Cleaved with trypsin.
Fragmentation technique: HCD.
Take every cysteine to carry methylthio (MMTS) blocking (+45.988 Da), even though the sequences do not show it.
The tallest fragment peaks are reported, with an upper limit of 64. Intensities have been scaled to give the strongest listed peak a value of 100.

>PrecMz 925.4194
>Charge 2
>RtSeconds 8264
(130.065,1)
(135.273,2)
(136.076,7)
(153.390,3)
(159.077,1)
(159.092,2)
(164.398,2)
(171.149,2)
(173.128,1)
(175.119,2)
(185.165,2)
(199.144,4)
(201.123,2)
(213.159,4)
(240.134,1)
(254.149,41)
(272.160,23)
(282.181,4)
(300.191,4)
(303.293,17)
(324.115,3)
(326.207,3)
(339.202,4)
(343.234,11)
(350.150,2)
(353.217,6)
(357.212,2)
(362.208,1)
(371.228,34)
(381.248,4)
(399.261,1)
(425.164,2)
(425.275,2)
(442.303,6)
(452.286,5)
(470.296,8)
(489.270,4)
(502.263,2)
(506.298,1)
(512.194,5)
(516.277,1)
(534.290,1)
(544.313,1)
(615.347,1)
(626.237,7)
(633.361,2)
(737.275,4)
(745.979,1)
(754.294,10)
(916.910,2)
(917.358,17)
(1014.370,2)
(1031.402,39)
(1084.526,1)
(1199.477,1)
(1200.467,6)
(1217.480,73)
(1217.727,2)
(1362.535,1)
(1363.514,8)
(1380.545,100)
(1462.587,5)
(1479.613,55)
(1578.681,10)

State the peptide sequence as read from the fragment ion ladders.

With a charge of 2+, the precursor at m/z 925.4194 amounts to 1848.824 Da as a neutral molecule.

y ions read from the C-terminal end; the starting point is water plus a proton (19.018):
y1 175.119: +156.101 = R
y2 324.115: +148.996 = C(+45.99)
y3 425.164: +101.049 = T
y4 512.194: +87.030 = S
y5 626.237: +114.043 = N
y6 754.294: +128.057 = Q
y7 917.358: +163.064 = Y
y8 1031.402: +114.044 = N
y9 1217.480: +186.078 = W
y10 1380.545: +163.065 = Y
y11 1479.613: +99.068 = V
y12 1578.681: +99.068 = V
How far from the last y ion to MH+? 271.15 = a gap of unknown composition

In the b series, reading runs from the N-terminus and begins at a proton (1.007):
b2 159.077: +158.070 = possibly A + S, or G + T
b3 272.160: +113.083 = L/I
b4 371.228: +99.068 = V
b5 470.296: +99.068 = V
b6 633.361: +163.065 = Y

Putting the steps together: <gap 158.070>LVVYWNYQNSTCR. This is not a full sequence. Mass does not tell L from I, so L stands for either.

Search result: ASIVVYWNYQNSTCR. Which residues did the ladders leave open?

Gap 158.070 -> AS (158.069)
The whole peptide comes to 1848.829 Da, against 1848.824 measured.

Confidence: 99%
Ion assignments:
m/z 175.119: y1
m/z 324.115: y2
m/z 425.164: y3
m/z 512.194: y4
m/z 626.237: y5
m/z 754.294: y6
m/z 917.358: y7
m/z 1031.402: y8
m/z 1217.480: y9
m/z 1380.545: y10
m/z 1479.613: y11
m/z 1578.681: y12
m/z 159.077: b2
m/z 272.160: b3
m/z 371.228: b4
m/z 470.296: b5
m/z 633.361: b6
m/z 737.275: y6-NH3
m/z 1014.370: y8-NH3
m/z 1199.477: y9-H2O
m/z 1362.535: y10-H2O
m/z 1363.514: y10-NH3
m/z 1462.587: y11-NH3
m/z 254.149: b3-H2O
m/z 353.217: b4-H2O
m/z 452.286: b5-H2O
m/z 615.347: b6-H2O
m/z 343.234: a4
m/z 442.303: a5
m/z 916.910: prec-NH3^2
m/z 171.149: internal VV-CO
m/z 173.128: internal SI-CO
m/z 185.165: internal IV-CO
m/z 199.144: internal VV
m/z 201.123: internal SI
m/z 213.159: internal IV
m/z 282.181: internal SIV-H2O
m/z 300.191: internal SIV
m/z 350.150: internal YW
m/z 362.208: internal VVY
m/z 399.261: internal SIVV
m/z 136.076: imm(Y)
m/z 159.092: imm(W)